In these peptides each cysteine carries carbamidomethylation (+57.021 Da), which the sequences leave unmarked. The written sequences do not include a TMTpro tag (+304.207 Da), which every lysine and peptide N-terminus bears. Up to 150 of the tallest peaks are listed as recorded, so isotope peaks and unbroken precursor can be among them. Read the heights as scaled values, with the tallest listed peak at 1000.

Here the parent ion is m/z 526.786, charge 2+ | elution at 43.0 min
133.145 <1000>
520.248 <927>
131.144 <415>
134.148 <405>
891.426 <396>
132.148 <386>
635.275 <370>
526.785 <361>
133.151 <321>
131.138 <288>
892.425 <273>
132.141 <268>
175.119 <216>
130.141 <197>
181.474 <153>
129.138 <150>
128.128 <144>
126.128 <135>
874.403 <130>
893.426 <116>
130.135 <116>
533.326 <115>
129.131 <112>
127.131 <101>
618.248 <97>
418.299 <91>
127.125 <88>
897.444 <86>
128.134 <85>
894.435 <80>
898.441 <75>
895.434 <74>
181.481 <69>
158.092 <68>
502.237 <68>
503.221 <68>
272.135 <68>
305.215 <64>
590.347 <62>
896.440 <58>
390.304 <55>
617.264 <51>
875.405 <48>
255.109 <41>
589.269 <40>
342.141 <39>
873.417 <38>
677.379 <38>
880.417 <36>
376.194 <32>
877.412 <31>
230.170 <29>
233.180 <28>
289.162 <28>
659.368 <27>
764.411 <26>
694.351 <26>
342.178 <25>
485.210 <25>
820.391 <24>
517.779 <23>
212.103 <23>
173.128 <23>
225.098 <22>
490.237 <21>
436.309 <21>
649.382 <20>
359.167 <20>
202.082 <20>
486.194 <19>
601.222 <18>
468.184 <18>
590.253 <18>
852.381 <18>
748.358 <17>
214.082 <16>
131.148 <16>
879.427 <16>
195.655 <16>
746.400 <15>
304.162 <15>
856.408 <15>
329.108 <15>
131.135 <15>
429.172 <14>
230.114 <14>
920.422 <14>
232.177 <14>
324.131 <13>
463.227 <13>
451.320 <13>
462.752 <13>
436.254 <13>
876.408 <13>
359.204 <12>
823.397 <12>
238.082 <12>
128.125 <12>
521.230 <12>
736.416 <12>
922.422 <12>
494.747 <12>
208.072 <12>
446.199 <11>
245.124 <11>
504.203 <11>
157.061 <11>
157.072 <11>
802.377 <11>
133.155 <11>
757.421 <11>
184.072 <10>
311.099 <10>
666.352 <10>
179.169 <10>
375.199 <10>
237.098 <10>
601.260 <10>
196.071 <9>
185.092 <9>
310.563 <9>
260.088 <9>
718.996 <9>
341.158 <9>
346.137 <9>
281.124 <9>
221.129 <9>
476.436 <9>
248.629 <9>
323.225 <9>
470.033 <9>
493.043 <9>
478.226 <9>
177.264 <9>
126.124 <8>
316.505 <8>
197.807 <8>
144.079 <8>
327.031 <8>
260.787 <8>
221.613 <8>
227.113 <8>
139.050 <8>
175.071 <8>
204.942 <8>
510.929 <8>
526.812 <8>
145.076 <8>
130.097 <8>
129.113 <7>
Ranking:
1. IN[Deamidated]GSSNR, tentative
2. LN[Deamidated]GSSNR, tentative
Mass alone cannot separate the I and L versions.
Measured neutral mass: 1051.557 Da
Annotated peaks, assuming the first: y1+ 175.119, y2+ 289.162, y3+ 376.194, y4+ 463.227, y5+ 520.248, y6+ 635.275, b1+ 418.299, b2+ 533.326, b3+ 590.347, b4+ 677.379, b5+ 764.411, y1-NH3+ 158.092, y2-NH3+ 272.135, y3-NH3+ 359.167, y4-NH3+ 446.199, y5-H2O+ 502.237, y5-NH3+ 503.221, y6-H2O+ 617.264, y6-NH3+ 618.248, b4-H2O+ 659.368, b5-H2O+ 746.400, a1+ 390.304, a4+ 649.382, a5+ 736.416, precursor-H2O++ 517.779, precursor++ 526.785, SS-H2O internal 157.061, SS internal 175.071, SN-H2O internal 184.072, SN internal 202.082, N[Deamidated]GS internal 260.088, GSSN internal 346.137, imm(R) 129.113, whole tag 305.215, reporter ion 126.124, reporter ion 126.128, reporter ion 127.125, reporter ion 127.131, reporter ion 128.125, reporter ion 128.128, reporter ion 128.134, reporter ion 129.131, reporter ion 129.138, reporter ion 130.135, reporter ion 130.141, reporter ion 131.135, reporter ion 131.138, reporter ion 131.144, reporter ion 131.148, reporter ion 132.141, reporter ion 132.148, reporter ion 133.145, reporter ion 133.151, reporter ion 133.155, reporter ion 134.148

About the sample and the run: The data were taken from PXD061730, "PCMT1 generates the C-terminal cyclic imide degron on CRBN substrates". The study's record names Homo sapiens and Mus musculus. The study tests whether the enzyme PCMT1 forms the C-terminal cyclic imide degron recognised by cereblon (CRBN), and how PCMT1 and CRBN regulate substrates such as GLUL and PPA1. The deposited runs are high-pH fractions of one TMT-multiplexed proteome of hippocampus from wild-type and Crbn knockout mice, with 4 mice per genotype. The sample: run type: fraction series; material: hippocampus; tmt channels: wild type and Crbn knockout mice (4 each); fraction: 4. The protease used was trypsin. The instrument in this experiment was Orbitrap Eclipse; ions were fragmented by HCD.